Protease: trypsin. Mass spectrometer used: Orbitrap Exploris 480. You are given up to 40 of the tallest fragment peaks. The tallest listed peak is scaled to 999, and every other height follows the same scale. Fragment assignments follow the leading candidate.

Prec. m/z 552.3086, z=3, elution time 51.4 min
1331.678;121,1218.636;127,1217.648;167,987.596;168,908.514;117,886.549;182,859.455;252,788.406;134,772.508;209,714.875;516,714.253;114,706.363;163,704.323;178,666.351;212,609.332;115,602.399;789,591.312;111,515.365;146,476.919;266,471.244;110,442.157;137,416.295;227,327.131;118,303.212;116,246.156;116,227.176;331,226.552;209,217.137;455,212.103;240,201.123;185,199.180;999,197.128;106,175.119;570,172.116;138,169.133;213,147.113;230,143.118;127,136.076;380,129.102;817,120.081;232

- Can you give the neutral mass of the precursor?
  The expression (m/z − 1.00728) × 3 evaluates to 1653.904 Da.

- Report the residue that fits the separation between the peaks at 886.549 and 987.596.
  Observed 101.047, residue mass 101.048, matched to threonine (T).

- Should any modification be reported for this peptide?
  No modifications to list.

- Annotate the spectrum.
  175.119 (y1); 199.180 (a2); 201.123 (int(IS)); 212.103 (int(PN)); 227.176 (b2); 303.212 (y2); 327.131 (int(PND)); 416.295 (y3); 442.157 (int(PNDD)); 476.919 (y13^3); 515.365 (y4); 602.399 (y5); 609.332 (y11^2); 666.351 (y12^2); 706.363 (y13-17^2); 714.875 (y13^2); 772.508 (y7); 886.549 (y8); 987.596 (y9); 1217.648 (y11); 1331.678 (y12)

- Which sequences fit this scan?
  - ILPNDDTNGISVLKR | 99%